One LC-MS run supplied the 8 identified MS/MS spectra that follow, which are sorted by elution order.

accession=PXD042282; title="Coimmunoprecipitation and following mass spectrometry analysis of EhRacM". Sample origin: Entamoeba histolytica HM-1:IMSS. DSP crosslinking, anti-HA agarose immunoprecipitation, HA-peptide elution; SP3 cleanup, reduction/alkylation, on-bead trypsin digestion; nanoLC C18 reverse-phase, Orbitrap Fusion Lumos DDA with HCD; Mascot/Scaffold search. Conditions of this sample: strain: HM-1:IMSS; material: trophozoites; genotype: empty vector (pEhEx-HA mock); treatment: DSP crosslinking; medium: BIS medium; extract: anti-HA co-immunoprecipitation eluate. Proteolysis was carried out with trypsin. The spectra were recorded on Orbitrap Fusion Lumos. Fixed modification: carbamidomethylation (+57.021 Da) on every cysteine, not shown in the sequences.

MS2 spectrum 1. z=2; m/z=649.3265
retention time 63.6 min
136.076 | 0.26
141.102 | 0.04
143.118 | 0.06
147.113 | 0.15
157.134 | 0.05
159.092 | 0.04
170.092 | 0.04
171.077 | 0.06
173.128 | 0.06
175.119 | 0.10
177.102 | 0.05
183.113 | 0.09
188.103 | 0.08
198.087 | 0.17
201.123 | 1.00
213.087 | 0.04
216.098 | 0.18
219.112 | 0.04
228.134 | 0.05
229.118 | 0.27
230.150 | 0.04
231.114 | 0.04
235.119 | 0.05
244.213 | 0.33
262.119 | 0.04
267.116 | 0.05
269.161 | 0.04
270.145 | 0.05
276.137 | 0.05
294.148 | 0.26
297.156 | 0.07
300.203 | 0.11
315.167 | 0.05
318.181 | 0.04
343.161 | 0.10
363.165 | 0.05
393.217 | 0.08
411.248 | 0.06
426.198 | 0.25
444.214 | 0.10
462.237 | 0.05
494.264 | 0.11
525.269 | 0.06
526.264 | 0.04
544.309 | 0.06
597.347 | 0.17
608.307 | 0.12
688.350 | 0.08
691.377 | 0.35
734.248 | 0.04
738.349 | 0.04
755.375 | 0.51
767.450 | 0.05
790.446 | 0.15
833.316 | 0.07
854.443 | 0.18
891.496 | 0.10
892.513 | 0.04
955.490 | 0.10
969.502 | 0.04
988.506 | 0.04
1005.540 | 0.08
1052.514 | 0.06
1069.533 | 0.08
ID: DLNTVFNTVM[Oxidation]K
Confidence: 0.99
Modified residues: oxidation on M10
Measured neutral mass: 1296.638 Da
Ion assignments: y1 at 147.113, NT-CO internal at 188.103, NT-H2O internal at 198.087, a2 at 201.123, NT internal at 216.098, LN internal at 228.134, b2 at 229.118, y2-CH4SO at 230.150, FN internal at 262.119, y2-H2O at 276.137, y2 at 294.148, a3 at 315.167, b3 at 343.161, FNT internal at 363.165, y3 at 393.217, b4-H2O at 426.198, NTVF internal at 462.237, y4 at 494.264, b5-H2O at 525.269, y9-H2O(2+) at 526.264, y5-CH4SO at 544.309, y5 at 608.307, y6-CH4SO at 691.377, y6-NH3 at 738.349, y6 at 755.375, y7-CH4SO at 790.446, y7 at 854.443, y8-CH4SO at 891.496, y8 at 955.490, y9-CH4SO at 1005.540, y9-NH3 at 1052.514, y9 at 1069.533

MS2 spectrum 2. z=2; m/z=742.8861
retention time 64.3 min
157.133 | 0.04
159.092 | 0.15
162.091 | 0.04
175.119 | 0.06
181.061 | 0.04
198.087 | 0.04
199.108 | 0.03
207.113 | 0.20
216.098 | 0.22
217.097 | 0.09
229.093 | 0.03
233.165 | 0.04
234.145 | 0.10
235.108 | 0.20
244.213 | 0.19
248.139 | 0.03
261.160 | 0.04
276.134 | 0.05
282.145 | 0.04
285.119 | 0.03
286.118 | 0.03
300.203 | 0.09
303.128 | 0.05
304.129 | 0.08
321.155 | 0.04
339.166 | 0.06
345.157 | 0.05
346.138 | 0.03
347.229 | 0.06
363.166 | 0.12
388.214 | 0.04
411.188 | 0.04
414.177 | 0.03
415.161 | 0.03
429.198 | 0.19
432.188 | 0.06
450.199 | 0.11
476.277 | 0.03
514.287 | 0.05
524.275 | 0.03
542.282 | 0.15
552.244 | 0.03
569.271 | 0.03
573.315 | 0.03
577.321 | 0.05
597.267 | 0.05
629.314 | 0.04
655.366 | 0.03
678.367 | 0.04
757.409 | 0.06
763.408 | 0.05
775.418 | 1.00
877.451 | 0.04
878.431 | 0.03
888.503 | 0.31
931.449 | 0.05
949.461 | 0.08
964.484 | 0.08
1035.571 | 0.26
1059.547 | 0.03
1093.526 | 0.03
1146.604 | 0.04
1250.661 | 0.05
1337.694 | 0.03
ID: FSSQFLPTTEISK
Confidence: 0.99
Modified residues: none
Taxon: Entamoeba histolytica
Measured neutral mass: 1483.758 Da
Ion assignments: SQ-H2O internal at 198.087, PT internal at 199.108, a2 at 207.113, SQ internal at 216.098, b2-H2O at 217.097, FL-CO internal at 233.165, y2 at 234.145, b2 at 235.108, QF-CO internal at 248.139, FL internal at 261.160, QF internal at 276.134, SSQ-H2O internal at 285.119, SSQ internal at 303.128, b3-H2O at 304.129, SQF-H2O internal at 345.157, y3 at 347.229, SQF internal at 363.166, y7(2+) at 388.214, PTTE internal at 429.198, b4-H2O at 432.188, b4 at 450.199, PTTEI internal at 542.282, a5 at 569.271, y10-H2O(2+) at 573.315, y5 at 577.321, b5 at 597.267, PTTEIS internal at 629.314, y6 at 678.367, y7-H2O at 757.409, y7 at 775.418, y8 at 888.503, y9 at 1035.571, y10-NH3 at 1146.604, y11 at 1250.661, y12 at 1337.694
Probable co-eluting peptide: KAGLEESYAWESNGEGFVVR (3+), giving y1 at 175.119, y7 at 763.408, y8 at 877.451, b8 at 878.431, b9 at 949.461, y9 at 964.484, y10 at 1093.526

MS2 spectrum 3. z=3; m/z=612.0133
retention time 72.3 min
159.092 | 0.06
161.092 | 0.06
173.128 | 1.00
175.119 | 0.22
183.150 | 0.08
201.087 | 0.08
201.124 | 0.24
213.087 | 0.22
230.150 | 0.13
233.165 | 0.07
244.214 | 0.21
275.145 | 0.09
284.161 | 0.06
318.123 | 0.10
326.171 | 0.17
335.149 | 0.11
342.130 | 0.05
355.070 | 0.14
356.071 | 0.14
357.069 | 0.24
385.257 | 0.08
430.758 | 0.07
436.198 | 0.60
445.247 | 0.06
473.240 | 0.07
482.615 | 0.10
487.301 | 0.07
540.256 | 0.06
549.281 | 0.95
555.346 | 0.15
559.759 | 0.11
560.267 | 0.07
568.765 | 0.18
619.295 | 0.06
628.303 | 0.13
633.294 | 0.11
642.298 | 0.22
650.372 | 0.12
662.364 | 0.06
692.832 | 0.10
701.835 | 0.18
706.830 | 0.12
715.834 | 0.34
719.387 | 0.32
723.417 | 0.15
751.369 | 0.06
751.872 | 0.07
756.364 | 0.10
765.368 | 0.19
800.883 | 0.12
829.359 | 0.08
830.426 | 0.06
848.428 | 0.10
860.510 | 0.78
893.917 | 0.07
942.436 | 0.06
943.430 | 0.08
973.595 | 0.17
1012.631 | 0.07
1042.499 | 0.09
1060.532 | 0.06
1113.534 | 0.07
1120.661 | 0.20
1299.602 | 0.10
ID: SITSPDIFLPIHQPIR
Confidence: 0.99
Modified residues: none
Taxon: Entamoeba histolytica
Measured neutral mass: 1833.018 Da
Ion assignments: a2 at 173.128, y1 at 175.119, b2 at 201.124, b3-H2O at 284.161, PDI internal at 326.171, y3 at 385.257, y7(2+) at 430.758, PDIF internal at 473.240, y8(2+) at 487.301, y5 at 650.372, y12(2+) at 723.417, y7 at 860.510, y8 at 973.595, y9 at 1120.661
Probable co-eluting peptide: EETKPEDIHGFFVAEGILTCR (4+), giving y2 at 335.149, y3 at 436.198, y4 at 549.281, y5 at 662.364, y6 at 719.387, b7 at 829.359, y7 at 848.428, b8 at 942.436

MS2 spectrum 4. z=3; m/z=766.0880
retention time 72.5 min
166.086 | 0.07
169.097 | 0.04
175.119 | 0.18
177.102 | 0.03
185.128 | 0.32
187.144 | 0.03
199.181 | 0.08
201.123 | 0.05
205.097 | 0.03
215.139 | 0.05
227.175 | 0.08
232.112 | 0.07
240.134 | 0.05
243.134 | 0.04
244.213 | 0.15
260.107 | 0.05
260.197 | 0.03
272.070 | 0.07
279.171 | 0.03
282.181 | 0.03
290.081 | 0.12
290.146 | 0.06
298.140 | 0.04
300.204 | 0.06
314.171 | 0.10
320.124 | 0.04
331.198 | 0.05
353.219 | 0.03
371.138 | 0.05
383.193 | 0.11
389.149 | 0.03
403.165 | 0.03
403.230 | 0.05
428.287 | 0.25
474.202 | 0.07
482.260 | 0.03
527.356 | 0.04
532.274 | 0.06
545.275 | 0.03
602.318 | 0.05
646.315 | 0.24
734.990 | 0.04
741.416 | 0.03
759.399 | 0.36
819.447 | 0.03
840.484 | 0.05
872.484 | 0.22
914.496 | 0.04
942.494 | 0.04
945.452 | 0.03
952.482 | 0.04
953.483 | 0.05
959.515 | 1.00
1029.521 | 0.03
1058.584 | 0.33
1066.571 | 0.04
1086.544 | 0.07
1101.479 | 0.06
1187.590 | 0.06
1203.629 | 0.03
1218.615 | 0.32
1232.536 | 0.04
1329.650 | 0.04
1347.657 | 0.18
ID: LLISQGEVVAVTGDGTNDVPALK
Confidence: 0.90
Modified residues: none
Measured neutral mass: 2295.242 Da
Ion assignments: a2 at 199.181, b2 at 227.175, y2 at 260.197, y4 at 428.287, y5 at 527.356, b7 at 741.416, b8 at 840.484, y9 at 914.496, y10 at 1029.521, y11 at 1086.544, y12 at 1187.590
Probable co-eluting peptide: ALECVSLLNEIDR (2+), giving y1 at 175.119, b2 at 185.128, y2 at 290.146, b3 at 314.171, y3 at 403.230, b4 at 474.202, y4 at 532.274, y5 at 646.315, y6 at 759.399, y7 at 872.484, y8 at 959.515, y9 at 1058.584, y10 at 1218.615, y11 at 1347.657

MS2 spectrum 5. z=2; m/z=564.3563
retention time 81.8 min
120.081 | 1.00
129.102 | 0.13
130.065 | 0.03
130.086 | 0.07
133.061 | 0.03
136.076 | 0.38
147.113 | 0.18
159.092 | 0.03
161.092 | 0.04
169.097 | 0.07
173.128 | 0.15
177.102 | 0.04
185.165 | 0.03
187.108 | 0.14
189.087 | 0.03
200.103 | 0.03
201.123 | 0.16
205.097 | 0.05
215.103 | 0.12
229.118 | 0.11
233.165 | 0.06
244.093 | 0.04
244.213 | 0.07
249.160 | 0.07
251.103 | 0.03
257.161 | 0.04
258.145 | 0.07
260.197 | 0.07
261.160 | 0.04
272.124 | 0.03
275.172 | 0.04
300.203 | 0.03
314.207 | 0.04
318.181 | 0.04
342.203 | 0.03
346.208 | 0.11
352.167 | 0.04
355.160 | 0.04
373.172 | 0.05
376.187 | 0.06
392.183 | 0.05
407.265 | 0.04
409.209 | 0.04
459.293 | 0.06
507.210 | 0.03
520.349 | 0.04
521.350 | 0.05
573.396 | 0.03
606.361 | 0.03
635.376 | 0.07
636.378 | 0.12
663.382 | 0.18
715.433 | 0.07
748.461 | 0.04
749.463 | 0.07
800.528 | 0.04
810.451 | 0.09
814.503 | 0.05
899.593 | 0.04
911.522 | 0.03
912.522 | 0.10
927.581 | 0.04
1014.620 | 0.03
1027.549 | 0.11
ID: LDVNIISLIK
Confidence: 0.90
Could also be: SLLVLDNILK, probability 0.05
Modified residues: none
Taxon: Entamoeba histolytica
Measured neutral mass: 1126.698 Da
Ion assignments (first sequence): y1-H2O at 129.102, y1-NH3 at 130.086, y1 at 147.113, a2 at 201.123, b2 at 229.118, y2 at 260.197, y5 at 573.396, y7 at 800.528, y8 at 899.593, y9 at 1014.620
Probable co-eluting peptide: TSTTVDQFFGFIAQK (3+), giving b2 at 189.087, y2 at 275.172, y3 at 346.208, y4 at 459.293, y5 at 606.361, y6 at 663.382, y7 at 810.451

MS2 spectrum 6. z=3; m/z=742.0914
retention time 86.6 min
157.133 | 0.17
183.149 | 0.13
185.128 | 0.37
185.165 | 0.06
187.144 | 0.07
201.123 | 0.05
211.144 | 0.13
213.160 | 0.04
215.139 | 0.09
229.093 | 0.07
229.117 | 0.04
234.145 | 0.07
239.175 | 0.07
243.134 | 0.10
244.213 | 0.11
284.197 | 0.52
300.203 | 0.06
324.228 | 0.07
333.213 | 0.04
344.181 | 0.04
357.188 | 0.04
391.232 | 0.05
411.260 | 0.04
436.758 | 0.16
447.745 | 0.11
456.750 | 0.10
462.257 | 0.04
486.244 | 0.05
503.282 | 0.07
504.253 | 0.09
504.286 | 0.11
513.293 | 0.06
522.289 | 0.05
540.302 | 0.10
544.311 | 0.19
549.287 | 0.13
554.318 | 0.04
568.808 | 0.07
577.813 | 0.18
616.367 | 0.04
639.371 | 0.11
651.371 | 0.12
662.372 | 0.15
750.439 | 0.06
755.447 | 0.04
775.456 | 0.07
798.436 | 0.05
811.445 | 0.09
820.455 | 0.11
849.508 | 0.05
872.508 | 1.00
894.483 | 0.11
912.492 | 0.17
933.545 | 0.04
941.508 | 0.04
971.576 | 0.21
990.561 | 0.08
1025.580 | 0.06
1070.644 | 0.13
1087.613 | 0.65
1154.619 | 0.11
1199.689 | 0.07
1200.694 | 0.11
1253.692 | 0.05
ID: NNKFPPLTLEVVPLLSEVSK
Confidence: 0.99
Modified residues: none
Taxon: Entamoeba histolytica
Measured neutral mass: 2223.252 Da
Ion assignments: PL-CO internal at 183.149, LT-CO internal at 187.144, LS internal at 201.123, PL internal at 211.144, LT internal at 215.139, b2 at 229.093, EV internal at 229.117, y2 at 234.145, LE internal at 243.134, PLL internal at 324.228, y3 at 333.213, TLE internal at 344.181, b3 at 357.188, PLLS internal at 411.260, y8(2+) at 436.758, b8-H2O(2+) at 447.745, b8(2+) at 456.750, y4 at 462.257, b4-H2O at 486.244, b4 at 504.253, b9-H2O(2+) at 504.286, b9(2+) at 513.293, PLLSE internal at 540.302, y5 at 549.287, PLTLE internal at 554.318, b10-H2O(2+) at 568.808, b10(2+) at 577.813, PLLSEV internal at 639.371, PPLTLE internal at 651.371, y6 at 662.372, y14-NH3(2+) at 755.447, y7 at 775.456, b7 at 811.445, y8 at 872.508, b8-H2O at 894.483, b8 at 912.492, y9 at 971.576, b9 at 1025.580, y10 at 1070.644, b10 at 1154.619, y11 at 1199.689, b11 at 1253.692

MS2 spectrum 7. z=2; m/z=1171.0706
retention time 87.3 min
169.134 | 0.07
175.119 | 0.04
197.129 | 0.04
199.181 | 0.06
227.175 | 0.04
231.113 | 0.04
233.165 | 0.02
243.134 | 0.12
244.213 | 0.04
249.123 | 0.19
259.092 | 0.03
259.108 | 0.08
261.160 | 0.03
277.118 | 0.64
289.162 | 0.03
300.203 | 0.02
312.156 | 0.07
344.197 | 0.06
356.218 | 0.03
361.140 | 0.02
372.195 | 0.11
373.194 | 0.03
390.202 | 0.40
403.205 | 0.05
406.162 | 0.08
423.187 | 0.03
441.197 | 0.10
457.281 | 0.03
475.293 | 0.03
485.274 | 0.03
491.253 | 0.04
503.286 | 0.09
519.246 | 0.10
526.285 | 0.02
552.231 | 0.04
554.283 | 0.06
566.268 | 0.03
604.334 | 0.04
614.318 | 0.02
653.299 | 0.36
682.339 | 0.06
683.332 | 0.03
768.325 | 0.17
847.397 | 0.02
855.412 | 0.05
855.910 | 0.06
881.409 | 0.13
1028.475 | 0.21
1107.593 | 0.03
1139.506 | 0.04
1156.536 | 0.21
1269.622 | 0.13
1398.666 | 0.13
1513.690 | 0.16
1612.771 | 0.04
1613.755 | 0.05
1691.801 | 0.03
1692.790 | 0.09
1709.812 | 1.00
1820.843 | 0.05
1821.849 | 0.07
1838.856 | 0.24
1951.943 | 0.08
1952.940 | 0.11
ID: EFIIEPVDELQFLDSYNNR
Confidence: 0.99
Modified residues: none
Taxon: Entamoeba histolytica
Measured neutral mass: 2340.127 Da
Ion assignments: PV-CO internal at 169.134, y1 at 175.119, PV internal at 197.129, II-CO internal at 199.181, II internal at 227.175, FI-CO internal at 233.165, IE internal at 243.134, a2 at 249.123, b2-H2O at 259.108, FI internal at 261.160, b2 at 277.118, y2 at 289.162, PVD internal at 312.156, IIE internal at 356.218, b3-H2O at 372.195, b3 at 390.202, y3 at 403.205, EPVD internal at 441.197, a4 at 475.293, b4-H2O at 485.274, b4 at 503.286, PVDEL internal at 554.283, y4 at 566.268, b5-H2O at 614.318, y5 at 653.299, PVDELQ internal at 682.339, y6 at 768.325, y14(2+) at 855.412, y14(2+) 13C at 855.910, y7 at 881.409, y8 at 1028.475, y9-NH3 at 1139.506, y9 at 1156.536, y10 at 1269.622, y11 at 1398.666, y12 at 1513.690, y13 at 1612.771, y14-H2O at 1691.801, y14-NH3 at 1692.790, y14 at 1709.812, y15-H2O at 1820.843, y15-H2O 13C at 1821.849, y15 at 1838.856, y16 at 1951.943, y16 13C at 1952.940

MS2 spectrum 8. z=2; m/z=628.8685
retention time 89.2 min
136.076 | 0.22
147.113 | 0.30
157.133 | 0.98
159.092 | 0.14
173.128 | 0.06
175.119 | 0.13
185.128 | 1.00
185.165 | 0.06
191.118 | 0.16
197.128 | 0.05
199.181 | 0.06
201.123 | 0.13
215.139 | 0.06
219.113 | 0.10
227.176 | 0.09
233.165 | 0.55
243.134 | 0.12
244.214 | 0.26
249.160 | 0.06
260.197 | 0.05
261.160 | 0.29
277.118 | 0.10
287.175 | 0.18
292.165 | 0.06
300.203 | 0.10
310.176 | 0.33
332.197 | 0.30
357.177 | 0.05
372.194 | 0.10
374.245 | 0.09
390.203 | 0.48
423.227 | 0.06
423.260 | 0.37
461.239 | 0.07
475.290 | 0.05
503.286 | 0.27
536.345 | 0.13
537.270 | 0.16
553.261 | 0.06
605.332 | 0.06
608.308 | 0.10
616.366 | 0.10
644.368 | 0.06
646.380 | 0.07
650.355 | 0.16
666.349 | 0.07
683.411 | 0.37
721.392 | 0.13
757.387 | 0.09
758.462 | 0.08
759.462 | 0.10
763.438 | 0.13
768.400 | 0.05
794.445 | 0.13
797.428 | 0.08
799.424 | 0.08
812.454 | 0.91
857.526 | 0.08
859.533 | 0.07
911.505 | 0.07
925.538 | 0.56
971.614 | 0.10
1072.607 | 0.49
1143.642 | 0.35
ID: IAFIEFLLYK
Confidence: 0.99
Modified residues: none
Taxon: Entamoeba histolytica
Measured neutral mass: 1255.722 Da
Ion assignments: imm Y at 136.076, y1 at 147.113, a2 at 157.133, b2 at 185.128, AF-CO internal at 191.118, LL-CO internal at 199.181, IE-CO internal at 215.139, AF internal at 219.113, LL internal at 227.176, FI-CO internal at 233.165, IE internal at 243.134, FI internal at 261.160, EF internal at 277.118, y2-H2O at 292.165, y2 at 310.176, b3 at 332.197, FIE-H2O internal at 372.194, FLL internal at 374.245, FIE internal at 390.203, y3 at 423.260, AFIE internal at 461.239, IEFL internal at 503.286, y4 at 536.345, FIEF internal at 537.270, y5 at 683.411, b6 at 721.392, y6-H2O at 794.445, y6 at 812.454, y7 at 925.538, y8 at 1072.607, y9 at 1143.642